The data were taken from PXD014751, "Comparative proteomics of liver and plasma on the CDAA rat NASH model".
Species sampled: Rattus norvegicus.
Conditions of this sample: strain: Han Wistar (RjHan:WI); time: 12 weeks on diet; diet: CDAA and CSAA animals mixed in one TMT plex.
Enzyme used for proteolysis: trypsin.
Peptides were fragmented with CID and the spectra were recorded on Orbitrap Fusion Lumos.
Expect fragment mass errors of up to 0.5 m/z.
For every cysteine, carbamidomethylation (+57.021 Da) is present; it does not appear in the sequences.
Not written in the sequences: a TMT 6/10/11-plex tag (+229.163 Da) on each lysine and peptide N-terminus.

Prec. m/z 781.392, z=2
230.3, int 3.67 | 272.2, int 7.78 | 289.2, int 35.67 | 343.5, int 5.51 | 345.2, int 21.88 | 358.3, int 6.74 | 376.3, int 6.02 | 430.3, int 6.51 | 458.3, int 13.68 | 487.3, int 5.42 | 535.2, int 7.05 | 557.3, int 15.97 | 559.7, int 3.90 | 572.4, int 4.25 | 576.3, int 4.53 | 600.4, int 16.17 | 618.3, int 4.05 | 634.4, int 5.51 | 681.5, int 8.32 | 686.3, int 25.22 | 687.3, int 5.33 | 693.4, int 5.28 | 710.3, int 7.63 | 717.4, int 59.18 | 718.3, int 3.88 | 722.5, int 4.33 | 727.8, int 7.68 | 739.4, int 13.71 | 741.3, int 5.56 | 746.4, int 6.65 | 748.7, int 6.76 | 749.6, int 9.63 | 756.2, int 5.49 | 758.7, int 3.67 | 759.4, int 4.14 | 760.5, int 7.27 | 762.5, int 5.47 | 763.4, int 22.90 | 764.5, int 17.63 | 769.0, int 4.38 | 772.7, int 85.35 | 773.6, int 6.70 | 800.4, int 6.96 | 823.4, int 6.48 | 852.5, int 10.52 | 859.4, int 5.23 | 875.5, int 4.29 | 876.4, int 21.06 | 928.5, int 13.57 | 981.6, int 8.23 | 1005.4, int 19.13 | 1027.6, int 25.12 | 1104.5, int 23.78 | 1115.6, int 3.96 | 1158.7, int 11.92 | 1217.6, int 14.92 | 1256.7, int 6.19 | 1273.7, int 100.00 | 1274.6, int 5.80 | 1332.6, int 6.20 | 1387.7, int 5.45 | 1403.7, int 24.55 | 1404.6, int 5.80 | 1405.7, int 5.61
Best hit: DIVENQVMDNR
Est. probability: 0.99
Not ruled out: -
Calculated monoisotopic mass: 1560.7769 Da
Annotated peaks:
272.2,y2-NH3
289.2,y2
345.2,b1
430.3,a2
458.3,b2
535.2,y4
557.3,b3
600.4,y10-H2O++
634.4,y5
686.3,b4
687.3,b4 isotope
772.7,prec-H2O++
800.4,b5
859.4,y7-NH3
876.4,y7
928.5,b6
1005.4,y8
1027.6,b7
1104.5,y9
1158.7,b8
1217.6,y10
1256.7,b9-NH3
1273.7,b9
1274.6,b9 isotope
1387.7,b10